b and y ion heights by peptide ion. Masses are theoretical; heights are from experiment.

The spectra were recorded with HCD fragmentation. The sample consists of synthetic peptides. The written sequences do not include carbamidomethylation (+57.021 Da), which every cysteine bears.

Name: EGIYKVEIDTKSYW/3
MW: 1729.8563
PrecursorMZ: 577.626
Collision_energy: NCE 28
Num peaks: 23
187.071 11 b2
205.097 100 y1
300.155 5 b3
342.671 3 y5++
368.160 8 y2
400.185 4 y6++
410.216 2 b7++
455.193 2 y3
456.727 7 y7++
524.271 2 b9++
583.287 16 y4
591.314 2 b5
634.830 42 y10++
682.359 4 b12++
684.335 46 y5
716.361 45 y11++
772.903 7 y12++
799.362 68 y6
801.414 86 y13++
819.425 10 b7
912.446 19 y7
1041.489 7 y8
1140.557 6 y9

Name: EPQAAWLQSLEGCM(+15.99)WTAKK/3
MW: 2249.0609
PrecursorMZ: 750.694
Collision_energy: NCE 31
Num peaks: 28
147.113 41 y1
227.103 9 b2
275.208 27 y2
346.245 27 y3
447.293 27 y4
470.723 5 y7++
497.235 14 b5
499.233 14 y8++
563.755 5 y9++
620.297 14 y10++
633.372 18 y5
663.813 36 y11++
683.315 32 b6
727.842 55 y12++
780.407 9 y6
784.384 100 y13++
796.399 14 b7
877.424 91 y14++
912.942 73 y15++
940.438 9 y7
948.461 36 y16++
997.459 77 y8
1011.489 5 b9
1012.490 14 y17++
1126.502 64 y9
1239.586 32 y10
1326.618 68 y11
1454.677 27 y12

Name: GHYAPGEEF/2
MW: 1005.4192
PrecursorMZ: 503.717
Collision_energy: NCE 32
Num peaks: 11
166.086 100 y1
195.088 21 b2
292.135 3 b6++
356.656 3 b7++
358.151 54 b3
429.188 60 b4
526.241 5 b5
578.246 4 y5
583.262 17 b6
712.305 32 b7
841.348 19 b8

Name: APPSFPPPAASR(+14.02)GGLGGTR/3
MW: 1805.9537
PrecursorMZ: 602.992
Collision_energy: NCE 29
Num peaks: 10
169.097 13 b2
266.150 1 b3
353.182 1 b4
500.250 6 b5
557.310 1 y12++
605.836 6 y13++
654.363 68 y14++
727.897 9 y15++
771.413 11 y16++
819.939 100 y17++

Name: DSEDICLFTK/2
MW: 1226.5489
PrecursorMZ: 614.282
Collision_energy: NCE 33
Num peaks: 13
147.113 77 y1
203.066 51 b2
248.160 60 y2
332.109 23 b3
391.217 6 y6++
395.229 62 y3
447.136 36 b4
508.313 36 y4
560.220 4 b5
668.344 100 y5
781.428 44 y6
896.455 77 y7
1025.497 28 y8

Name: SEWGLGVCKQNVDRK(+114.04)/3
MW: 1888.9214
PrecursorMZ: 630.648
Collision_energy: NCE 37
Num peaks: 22
217.082 50 b2
261.156 19 y1
403.161 8 b3
417.257 58 y2
460.183 26 b4
501.278 9 y7++
532.284 47 y3
573.274 28 b10++
581.293 34 y8++
630.828 14 y9++
631.352 93 y4
659.338 26 y10++
715.880 13 y11++
744.391 33 y12++
745.395 100 y5
837.431 12 y13++
873.454 77 y6
1001.549 47 y7
1145.541 15 b10
1161.579 50 y8
1260.648 11 y9
1317.669 12 y10

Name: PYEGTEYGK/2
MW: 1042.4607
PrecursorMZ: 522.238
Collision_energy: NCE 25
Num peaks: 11
147.113 16 y1
204.134 14 y2
261.123 53 b2
367.198 17 y3
390.166 17 b3
473.711 4 y8++
496.240 3 y4
654.309 36 y6
677.278 8 b6
783.352 100 y7
946.415 67 y8

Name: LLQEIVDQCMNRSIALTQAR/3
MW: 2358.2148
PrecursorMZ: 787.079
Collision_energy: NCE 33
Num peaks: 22
175.119 12 y1
227.175 22 b2
355.234 18 b3
374.215 1 y3
475.262 6 y4
484.277 18 b4
508.304 3 y9++
565.325 4 y10++
588.346 6 y5
597.361 2 b5
630.846 6 y11++
659.383 18 y6
710.861 15 y12++
772.468 2 y7
774.890 73 y13++
832.404 74 y14++
859.500 7 y8
881.938 100 y15++
938.480 69 y16++
1003.001 77 y17++
1067.031 57 y18++
1123.573 6 y19++

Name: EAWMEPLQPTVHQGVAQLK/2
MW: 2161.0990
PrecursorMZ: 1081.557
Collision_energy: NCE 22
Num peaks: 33
260.197 4 y2
387.166 21 b3
388.255 4 y3
459.293 11 y4
518.207 13 b4
558.361 1 y5
589.338 2 y11++
615.382 7 y6
647.249 40 b5
743.441 7 y7
744.302 2 b6
758.436 78 y14++
822.957 15 y15++
857.386 9 b7
880.500 18 y8
888.477 15 y16++
951.962 3 b17++
979.568 2 y9
981.517 20 y17++
985.445 41 b8
1008.504 9 b18++
1017.035 3 y18++
1177.669 100 y11
1282.614 5 b11
1305.727 10 y12
1418.811 3 y13
1419.673 5 b12
1515.864 68 y14
1547.731 3 b13
1644.907 8 y15
1703.821 3 b15
1774.858 2 b16
1902.917 2 b17